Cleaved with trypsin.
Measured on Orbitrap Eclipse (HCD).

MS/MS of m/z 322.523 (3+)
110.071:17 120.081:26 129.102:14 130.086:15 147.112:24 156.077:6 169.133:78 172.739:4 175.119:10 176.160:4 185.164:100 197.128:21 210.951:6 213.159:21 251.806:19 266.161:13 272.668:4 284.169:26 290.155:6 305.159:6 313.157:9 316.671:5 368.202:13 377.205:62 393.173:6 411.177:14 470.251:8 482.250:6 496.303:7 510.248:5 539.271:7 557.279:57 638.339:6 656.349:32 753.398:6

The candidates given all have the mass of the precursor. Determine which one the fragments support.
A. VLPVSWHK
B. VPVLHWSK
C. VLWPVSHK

A, VLPVSWHK. Number of matched b and y ions: 8 for A, 3 for B and 5 for C.

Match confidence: 99%
Peak annotations: 110.07 Imm-H | 129.10 y1-H2O | 130.09 y1-NH3 | 147.11 y1 | 169.13 PV-CO internal | 185.16 a2 | 197.13 PV internal | 213.16 b2 | 251.81 y6+++ | 266.16 y2-H2O | 284.17 y2 | 368.20 y6-H2O++ | 377.21 y6++ | 411.18 SWH internal | 470.25 y3 | 539.27 y4-H2O | 557.28 y4 | 638.34 y5-H2O | 656.35 y5 | 753.40 y6